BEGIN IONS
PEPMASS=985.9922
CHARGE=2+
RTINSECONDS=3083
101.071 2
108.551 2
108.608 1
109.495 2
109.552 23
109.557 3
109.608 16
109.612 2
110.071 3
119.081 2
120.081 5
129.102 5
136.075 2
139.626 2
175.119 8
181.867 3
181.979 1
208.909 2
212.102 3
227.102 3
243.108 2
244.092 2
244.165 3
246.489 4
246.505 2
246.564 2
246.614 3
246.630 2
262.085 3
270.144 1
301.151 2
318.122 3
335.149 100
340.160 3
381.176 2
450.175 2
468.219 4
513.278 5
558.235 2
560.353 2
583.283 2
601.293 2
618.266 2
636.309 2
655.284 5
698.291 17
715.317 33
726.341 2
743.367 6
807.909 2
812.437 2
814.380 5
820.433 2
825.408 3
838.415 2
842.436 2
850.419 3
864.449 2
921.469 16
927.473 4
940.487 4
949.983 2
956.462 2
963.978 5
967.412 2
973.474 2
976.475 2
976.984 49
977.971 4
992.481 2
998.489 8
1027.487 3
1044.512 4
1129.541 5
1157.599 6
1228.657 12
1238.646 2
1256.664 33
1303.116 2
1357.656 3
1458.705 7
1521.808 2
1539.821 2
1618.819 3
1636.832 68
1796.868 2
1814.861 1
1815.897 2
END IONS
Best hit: ENIRTEVMALVPPADC(+57.02)R [0.99]
Mods: carbamidomethylation on C16
Elemental formula: C82H139N25O27S2
Precursor mass error: -0.8 ppm
Explained intensity: 68%
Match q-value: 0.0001
Source protein: Guanidinoacetate N-methyltransferase (GAMT, Q14353)
Location: 205-221
Protein's organism: Homo sapiens
Precursor neutral mass: 1969.970 Da
Order not fixed by the main ion series: P13-A14
Peak identities: y1 = 175.119, b2 = 244.092, y2-NH3 = 318.122, y2 = 335.149, PPAD internal = 381.176, y3 = 450.175, b4 = 513.278, y5 = 618.266, y6-NH3 = 698.291, y6 = 715.317, b6-NH3 = 726.341, b6 = 743.367, y14++ = 807.909, y7 = 814.380, b7-NH3 = 825.408, b7 = 842.436, y15++ = 864.449, y16++ = 921.469, y8 = 927.473, b8 = 973.474, precursor-H2O++ = 976.984, b9-NH3 = 1027.487, b9 = 1044.512, y10 = 1129.541, b10 = 1157.599, b11-H2O = 1238.646, b11 = 1256.664, y12 = 1357.656, y13 = 1458.705, b14 = 1521.808, b15-H2O = 1618.819, b15 = 1636.832, b16 = 1796.868

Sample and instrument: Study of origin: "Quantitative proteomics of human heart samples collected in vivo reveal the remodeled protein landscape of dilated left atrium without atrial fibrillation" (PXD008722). The sample under study is from Homo sapiens. Recorded for this sample: material: right atrium biopsy; clinical group: mitral valve regurgitation; fraction: 3. Proteolysis: trypsin. The instrument was Q Exactive, and the fragmentation method was HCD.